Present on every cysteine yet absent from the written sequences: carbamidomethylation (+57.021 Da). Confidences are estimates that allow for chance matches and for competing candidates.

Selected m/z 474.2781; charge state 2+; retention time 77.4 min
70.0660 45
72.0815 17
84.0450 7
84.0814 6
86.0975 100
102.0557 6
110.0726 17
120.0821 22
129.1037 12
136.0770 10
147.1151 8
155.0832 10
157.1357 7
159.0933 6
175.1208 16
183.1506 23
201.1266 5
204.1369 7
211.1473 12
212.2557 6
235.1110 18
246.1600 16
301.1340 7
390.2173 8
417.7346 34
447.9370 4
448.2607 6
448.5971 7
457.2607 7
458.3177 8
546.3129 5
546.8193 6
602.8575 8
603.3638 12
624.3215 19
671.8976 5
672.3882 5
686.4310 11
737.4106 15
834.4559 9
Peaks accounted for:
70.0660,imm. P
84.0814,imm. K-NH3
86.0975,imm. L/I
120.0821,imm. F
129.1037,y1-H2O
147.1151,y1
159.0933,imm. W
183.1506,a2
201.1266,int(LS)
204.1369,y2
211.1473,b2
235.1110,int(SF)
390.2173,y3
417.7346,y7++
624.3215,y5
737.4106,y6
834.4559,y7
Likeliest peptide: LPLSFWGK [high, 99%]
Mass error: +14.8 ppm; Matched intensity: 63%; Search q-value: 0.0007; Taxon: Homo sapiens; Neutral mass: 946.542 Da; Cleavage: one end was not made by the enzyme; Order not shown by the fragments: S4-F5

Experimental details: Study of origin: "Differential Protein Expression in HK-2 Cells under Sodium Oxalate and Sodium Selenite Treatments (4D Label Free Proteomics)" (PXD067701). Sample species: Homo sapiens. Recorded for this sample: strain: HK-2; material: cells. Proteins were digested with trypsin. Acquired on Q Exactive with HCD.